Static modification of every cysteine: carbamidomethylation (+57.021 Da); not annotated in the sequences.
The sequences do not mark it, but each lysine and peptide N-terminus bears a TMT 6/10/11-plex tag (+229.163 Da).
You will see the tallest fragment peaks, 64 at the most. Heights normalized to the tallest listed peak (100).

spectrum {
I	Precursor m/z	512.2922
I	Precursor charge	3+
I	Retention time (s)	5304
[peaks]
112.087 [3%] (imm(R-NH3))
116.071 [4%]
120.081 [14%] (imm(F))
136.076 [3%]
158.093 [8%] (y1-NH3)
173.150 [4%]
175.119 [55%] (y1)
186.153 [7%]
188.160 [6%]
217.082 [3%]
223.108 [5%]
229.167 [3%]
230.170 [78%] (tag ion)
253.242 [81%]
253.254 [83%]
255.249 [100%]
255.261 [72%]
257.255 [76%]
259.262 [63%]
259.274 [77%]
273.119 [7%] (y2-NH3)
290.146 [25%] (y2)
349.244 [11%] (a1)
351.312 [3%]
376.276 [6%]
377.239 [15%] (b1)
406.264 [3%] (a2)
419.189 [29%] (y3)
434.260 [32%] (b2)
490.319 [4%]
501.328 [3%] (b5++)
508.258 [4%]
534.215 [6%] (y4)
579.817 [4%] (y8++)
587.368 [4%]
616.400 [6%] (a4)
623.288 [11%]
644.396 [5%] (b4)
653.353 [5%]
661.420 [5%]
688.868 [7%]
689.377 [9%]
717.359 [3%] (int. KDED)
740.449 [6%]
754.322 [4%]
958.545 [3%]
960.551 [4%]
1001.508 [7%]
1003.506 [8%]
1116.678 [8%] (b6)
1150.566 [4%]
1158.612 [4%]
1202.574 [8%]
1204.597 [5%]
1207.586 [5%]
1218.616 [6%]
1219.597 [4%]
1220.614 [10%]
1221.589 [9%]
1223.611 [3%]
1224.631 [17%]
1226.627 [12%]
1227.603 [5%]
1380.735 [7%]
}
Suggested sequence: FGPLKDEDR, probability 99%
Modified residues: only the fixed ones | Calculated mass: 1533.8557 Da | Error: -0.6 ppm | Matched intensity: 29% | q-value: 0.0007 | Neutral mass: 1533.855 Da | Residues the ladder does not order: P3-L4

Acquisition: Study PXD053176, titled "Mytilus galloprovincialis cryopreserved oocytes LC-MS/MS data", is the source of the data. The specimen is from Mytilus galloprovincialis. Protein extraction, acetone precipitation, TCEP reduction, iodoacetamide alkylation, trypsin digestion, TMT10plex labelling, multiplexing and pre-fractionation into 8 fractions; LC-ESI-MS/MS on an LTQ Orbitrap Elite. Sample conditions: material: oocytes; multiplexed conditions: seawater control, DMSO 1.5 M, ethylene glycol 1.5 M, each cryoprotectant with flash freezing or monitored slow freezing; fraction: 4. Cleavage enzyme: trypsin. Run on LTQ Orbitrap Elite.